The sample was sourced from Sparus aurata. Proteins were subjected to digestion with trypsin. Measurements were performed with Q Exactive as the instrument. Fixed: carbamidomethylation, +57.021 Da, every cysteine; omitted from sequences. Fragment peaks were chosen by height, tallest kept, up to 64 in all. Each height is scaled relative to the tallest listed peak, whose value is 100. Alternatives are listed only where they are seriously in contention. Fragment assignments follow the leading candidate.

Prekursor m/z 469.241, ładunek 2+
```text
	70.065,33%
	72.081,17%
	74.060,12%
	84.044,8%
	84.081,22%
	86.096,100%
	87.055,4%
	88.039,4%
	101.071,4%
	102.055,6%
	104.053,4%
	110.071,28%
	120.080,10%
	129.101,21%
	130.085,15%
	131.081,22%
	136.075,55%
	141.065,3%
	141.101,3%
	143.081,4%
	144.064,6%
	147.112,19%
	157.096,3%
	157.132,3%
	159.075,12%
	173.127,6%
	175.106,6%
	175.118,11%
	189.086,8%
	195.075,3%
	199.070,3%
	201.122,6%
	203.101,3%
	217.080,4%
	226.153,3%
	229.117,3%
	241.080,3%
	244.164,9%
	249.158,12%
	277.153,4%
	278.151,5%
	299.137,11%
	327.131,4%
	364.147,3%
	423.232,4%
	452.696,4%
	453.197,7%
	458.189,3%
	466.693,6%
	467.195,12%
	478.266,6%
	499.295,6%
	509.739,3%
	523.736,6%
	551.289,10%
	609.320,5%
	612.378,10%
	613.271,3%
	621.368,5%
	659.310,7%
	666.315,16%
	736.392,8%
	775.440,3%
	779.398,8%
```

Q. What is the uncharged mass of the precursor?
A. Neutral mass = 2 × (m/z − 1.00728) = 936.467 Da.

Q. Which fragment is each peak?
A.
- 175.118: y1 +R
- 423.232: y3 +FT
- 551.289: y4 +Q
- 666.315: y5 +D
- 779.398: y6 +I
- 159.075: b2 +SA
- 141.065: b2-H2O
- 131.081: a2
- 244.164: a3
- 74.060: imm T
- 84.044: imm Q-NH3
- 86.096: imm L/I
- 88.039: imm D
- 101.071: imm Q
- 120.080: imm F

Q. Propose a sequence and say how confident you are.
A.
1) SAIDQFTR (confidence 0.99)

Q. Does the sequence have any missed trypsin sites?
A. Missed cleavages: none.

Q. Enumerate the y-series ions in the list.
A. y1, y3, y4, y5 and y6.

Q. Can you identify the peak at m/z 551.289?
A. At m/z 551.289: y4, corresponding to the last 4 residues (QFTR), charge 1+.

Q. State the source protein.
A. Zgc:101858 (zgc:101858, A0A671XMP5), residues 197 to 204.